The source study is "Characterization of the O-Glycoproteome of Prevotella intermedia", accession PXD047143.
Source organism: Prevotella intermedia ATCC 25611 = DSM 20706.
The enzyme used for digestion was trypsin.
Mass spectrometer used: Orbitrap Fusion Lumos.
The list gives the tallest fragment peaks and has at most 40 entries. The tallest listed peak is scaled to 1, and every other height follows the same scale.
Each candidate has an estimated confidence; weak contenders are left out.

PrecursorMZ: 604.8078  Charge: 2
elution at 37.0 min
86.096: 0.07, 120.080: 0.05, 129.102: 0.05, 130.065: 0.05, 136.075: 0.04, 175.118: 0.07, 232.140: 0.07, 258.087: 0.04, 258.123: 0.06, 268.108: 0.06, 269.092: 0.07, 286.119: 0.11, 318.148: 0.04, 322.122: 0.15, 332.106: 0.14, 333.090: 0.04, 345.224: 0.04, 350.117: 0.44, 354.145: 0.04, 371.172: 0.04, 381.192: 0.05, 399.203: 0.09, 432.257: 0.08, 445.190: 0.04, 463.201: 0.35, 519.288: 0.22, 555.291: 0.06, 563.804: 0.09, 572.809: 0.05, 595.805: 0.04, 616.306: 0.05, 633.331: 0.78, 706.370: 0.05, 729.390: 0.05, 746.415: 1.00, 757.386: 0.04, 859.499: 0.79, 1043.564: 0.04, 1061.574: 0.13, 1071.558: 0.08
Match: M[Oxidation]W[Oxidation]LINSSIGR
Confidence in the match: fairly confident
Formula: C52H85N15O16S | Monoisotopic mass: 1207.6019 Da | Matched intensity: 84% | Neutral mass: 1207.601 Da | Residues the ladder does not order: none
Interpreted peaks: imm(L/I) 86.10; y1 175.12; y2 232.14; b2-CH4SO 286.12; a2 322.12; b2-H2O 332.11; y3 345.22; b2 350.12; b3-CH4SO 399.20; y4 432.26; b3-H2O 445.19; b3 463.20; y5 519.29; parent-CH4SO²⁺ 572.81; parent-H2O²⁺ 595.81; y6-NH3 616.31; y6 633.33; y7-NH3 729.39; y7 746.42; y8 859.50; y9-H2O 1043.56; y9 1061.57